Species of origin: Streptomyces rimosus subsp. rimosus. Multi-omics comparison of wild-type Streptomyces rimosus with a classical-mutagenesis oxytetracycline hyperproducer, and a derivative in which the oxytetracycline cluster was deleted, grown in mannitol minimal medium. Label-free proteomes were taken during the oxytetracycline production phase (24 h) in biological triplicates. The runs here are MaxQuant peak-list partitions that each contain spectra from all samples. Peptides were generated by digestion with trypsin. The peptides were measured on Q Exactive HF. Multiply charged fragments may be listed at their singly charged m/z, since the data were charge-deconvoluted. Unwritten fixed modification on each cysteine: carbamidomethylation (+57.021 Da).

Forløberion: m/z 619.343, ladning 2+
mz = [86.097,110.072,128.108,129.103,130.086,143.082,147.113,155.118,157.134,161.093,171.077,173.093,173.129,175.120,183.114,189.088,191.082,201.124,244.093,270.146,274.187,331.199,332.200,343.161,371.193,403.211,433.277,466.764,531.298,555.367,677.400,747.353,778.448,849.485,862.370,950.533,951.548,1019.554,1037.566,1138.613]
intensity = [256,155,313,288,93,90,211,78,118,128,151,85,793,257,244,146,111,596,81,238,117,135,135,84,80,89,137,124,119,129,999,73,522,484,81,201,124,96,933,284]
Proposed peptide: VTSTATPFTGKK (high, 99%)
Modified residues: none; Elemental formula: C55H92N14O18; Species: Streptomyces rimosus; Observed mass: 1236.671 Da; Residues the ladder does not order: P7-F8, T9-K11
Assigned peaks:
- y1-18, 129.103
- y1-17, 130.086
- y1, 147.113
- TS-28 internal, 161.093
- TS-18 internal, 171.077
- TA internal, 173.093
- a2, 173.129
- b2-18, 183.114
- TS internal, 189.088
- b2, 201.124
- b3-18, 270.146
- b4-18, 371.193
- y4, 433.277
- y9-18^2, 466.764
- PFTGK internal, 531.298
- y6, 677.400
- y7, 778.448
- y8, 849.485
- y9, 950.533
- y10-18, 1019.554
- y10, 1037.566
- y11, 1138.613